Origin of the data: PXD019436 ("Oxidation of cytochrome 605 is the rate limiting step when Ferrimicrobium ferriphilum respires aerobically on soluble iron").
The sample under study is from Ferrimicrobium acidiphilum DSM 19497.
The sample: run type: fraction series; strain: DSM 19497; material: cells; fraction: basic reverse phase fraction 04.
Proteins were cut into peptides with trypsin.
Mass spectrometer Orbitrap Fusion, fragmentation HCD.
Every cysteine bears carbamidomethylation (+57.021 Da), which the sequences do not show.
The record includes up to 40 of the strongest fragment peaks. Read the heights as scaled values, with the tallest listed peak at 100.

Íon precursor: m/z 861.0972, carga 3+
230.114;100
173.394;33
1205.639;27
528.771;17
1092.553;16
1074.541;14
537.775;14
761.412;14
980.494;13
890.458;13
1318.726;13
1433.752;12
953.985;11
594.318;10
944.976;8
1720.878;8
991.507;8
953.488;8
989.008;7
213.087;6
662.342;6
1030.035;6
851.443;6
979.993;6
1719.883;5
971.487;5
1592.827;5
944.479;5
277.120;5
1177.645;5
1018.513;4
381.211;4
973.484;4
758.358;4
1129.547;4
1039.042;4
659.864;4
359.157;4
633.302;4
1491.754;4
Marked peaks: 213.087 is y2-NH3, 230.114 is y2, 277.120 is FE internal, 359.157 is y3, 381.211 is b6++, 537.775 is b9-H2O++, 594.318 is b10-H2O++, 659.864 is b11++, 662.342 is b5, 761.412 is b6, 851.443 is b15-H2O++, 890.458 is b7, 944.479 is b16-H2O++, 944.976 is b16-NH3++, 953.488 is b16++, 953.985 is b16++ iso1, 973.484 is b8-H2O, 979.993 is b17-H2O++, 980.494 is b17-NH3++, 989.008 is b17++, 991.507 is b8, 1030.035 is b18-NH3++, 1074.541 is b9-H2O, 1092.553 is b9, 1177.645 is a10, 1205.639 is b10, 1318.726 is b11, 1433.752 is b12, 1719.883 is b15, 1720.878 is b15 iso1
Top hit: RLFNMVETTILDGTQWAVFEPN
Confidence: 99%
Monoisotopic mass: 2580.2683 Da
Precursor error: +0.6 ppm
Matched intensity: 81%
From protein: Phage tail sheath protein (FEAC_28460, A0A0D8FR14)
Organism: Ferrimicrobium acidiphilum
Peptide ends: one end was not made by the enzyme
Order not shown by the fragments: R1-M5, G13-Q15, V18-F19, P21-N22